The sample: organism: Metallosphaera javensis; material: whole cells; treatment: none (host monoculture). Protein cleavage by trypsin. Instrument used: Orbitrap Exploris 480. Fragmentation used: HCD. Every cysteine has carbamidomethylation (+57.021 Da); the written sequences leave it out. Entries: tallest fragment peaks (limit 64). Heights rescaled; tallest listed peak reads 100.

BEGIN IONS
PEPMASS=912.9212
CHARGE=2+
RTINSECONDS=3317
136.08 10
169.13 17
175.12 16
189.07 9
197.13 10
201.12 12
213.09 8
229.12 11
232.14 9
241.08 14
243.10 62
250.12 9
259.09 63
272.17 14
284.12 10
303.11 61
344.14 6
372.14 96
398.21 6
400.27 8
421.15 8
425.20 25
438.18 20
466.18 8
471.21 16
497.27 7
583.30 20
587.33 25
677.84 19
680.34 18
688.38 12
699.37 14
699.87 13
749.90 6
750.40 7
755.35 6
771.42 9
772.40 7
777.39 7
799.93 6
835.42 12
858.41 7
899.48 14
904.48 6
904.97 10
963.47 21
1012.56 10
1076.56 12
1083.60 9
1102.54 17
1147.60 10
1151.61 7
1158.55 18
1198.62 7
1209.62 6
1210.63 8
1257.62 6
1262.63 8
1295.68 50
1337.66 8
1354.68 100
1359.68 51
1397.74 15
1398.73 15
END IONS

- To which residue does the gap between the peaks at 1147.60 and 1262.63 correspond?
  Peak-to-peak difference 115.03; matches aspartate (D), residue mass 115.03.

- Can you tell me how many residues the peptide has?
  Residues: 16.

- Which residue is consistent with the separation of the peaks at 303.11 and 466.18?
  Gap: 163.07 | Match: tyrosine (Y) | Residue mass: 163.06

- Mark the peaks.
  136.08 immonium Y, 175.12 y1+, 189.07 b2+, 284.12 int PDA, 303.11 b3+, 438.18 a4+, 466.18 b4+, 587.33 y5+, 680.34 y12++, 688.38 y6+, 771.42 y7-CH4SO+, 835.42 y7+, 899.48 y8-CH4SO+, 963.47 y8+, 1012.56 y9-CH4SO+, 1076.56 y9+, 1083.60 y10-CH4SO+, 1147.60 y10+, 1198.62 y11-CH4SO+, 1262.63 y11+, 1295.68 y12-CH4SO+, 1359.68 y12+

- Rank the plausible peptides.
  MGNYPDALQM[Oxidation]TPAMLR
Probability: 0.99

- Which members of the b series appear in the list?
  b2, b3 and b4.

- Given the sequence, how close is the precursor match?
  -4.9 ppm, based on a calculated m/z of 912.9257.

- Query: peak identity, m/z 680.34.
  The signal at m/z 680.34 corresponds to y12++, namely the last 12 residues (PDALQMTPAMLR), charge 2+.

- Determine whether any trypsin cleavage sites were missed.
  Zero missed sites.